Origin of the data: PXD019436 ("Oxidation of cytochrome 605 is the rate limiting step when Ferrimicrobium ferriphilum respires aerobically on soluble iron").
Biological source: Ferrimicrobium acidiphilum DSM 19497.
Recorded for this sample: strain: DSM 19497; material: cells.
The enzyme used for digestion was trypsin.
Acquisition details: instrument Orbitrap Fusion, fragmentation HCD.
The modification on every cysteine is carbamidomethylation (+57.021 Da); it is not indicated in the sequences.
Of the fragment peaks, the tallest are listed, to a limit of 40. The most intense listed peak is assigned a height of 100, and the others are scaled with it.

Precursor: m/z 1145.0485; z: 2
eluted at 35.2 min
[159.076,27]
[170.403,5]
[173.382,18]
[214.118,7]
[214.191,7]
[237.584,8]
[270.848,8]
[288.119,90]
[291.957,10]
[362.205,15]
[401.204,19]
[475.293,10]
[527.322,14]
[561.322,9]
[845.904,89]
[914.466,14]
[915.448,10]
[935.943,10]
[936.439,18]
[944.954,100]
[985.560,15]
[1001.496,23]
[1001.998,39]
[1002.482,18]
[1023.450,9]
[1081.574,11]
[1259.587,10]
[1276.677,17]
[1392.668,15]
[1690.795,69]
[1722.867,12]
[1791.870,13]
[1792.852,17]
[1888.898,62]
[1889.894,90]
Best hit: SAELPTPSDDSFKEFYLGSAK (confidence 0.90)
Molecular formula: C103H153N23O36; Share of listed intensity explained: 74%; Bond coverage: 7 of 20; Protein match: Pyruvate dehydrogenase E1 component (aceE, A0A0D8FY29); Taxon: Ferrimicrobium acidiphilum; Observed mass: 2288.082 Da; Residues whose order the peaks leave open: S1-A2, P5-T6, P7-K13, E14-Y16, G18-K21
Fragment ions:
mz,ion
159.076,b2
288.119,b3
362.205,y4
401.204,b4
475.293,y5
845.904,y15++
914.466,y8
935.943,y17-H2O++
936.439,y17-NH3++
944.954,y17++
1001.496,y18++
1001.998,y18++ isotope
1690.795,y15
1888.898,y17
1889.894,y17 isotope